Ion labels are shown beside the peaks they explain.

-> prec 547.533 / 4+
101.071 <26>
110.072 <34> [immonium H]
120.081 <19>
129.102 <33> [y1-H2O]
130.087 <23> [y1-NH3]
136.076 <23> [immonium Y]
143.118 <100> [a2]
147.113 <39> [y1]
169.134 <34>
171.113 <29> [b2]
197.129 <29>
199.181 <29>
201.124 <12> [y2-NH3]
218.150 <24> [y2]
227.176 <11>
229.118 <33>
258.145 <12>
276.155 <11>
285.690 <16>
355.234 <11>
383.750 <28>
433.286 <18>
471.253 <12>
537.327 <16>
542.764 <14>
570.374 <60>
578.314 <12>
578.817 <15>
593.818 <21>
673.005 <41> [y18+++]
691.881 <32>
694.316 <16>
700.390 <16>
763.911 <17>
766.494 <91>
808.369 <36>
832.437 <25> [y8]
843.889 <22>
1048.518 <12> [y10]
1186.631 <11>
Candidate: AVADYVRNIHDTSDLDAIAK
Posterior probability: 0.90
Modifications: none | Elemental formula: C94H151N27O33 | Calculated mass: 2186.0968 Da | Cleavages seen: 5 of 19 | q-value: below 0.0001 | From protein: Constitutive coactivator of PPAR-gamma-like protein 1 (FAM120A, Q6A0A9) | Species: Mus musculus | Neutral mass: 2186.103 Da
Probably co-isolated: LLQPDLQPVSASQLYPRHK [z=4] - b2 = 227.176; b3 = 355.234; y4 = 537.327; y5 = 700.390; y10 = 1186.631

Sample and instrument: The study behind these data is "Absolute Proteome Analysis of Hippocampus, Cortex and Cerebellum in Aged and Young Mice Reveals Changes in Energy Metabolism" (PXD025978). The sample originates from Mus musculus. Sample conditions: strain: C57BL/10J; extract: SDS lysate, MED FASP LysC and trypsin digest. The protease used was trypsin. Instrument = Q Exactive HF; fragmentation = HCD.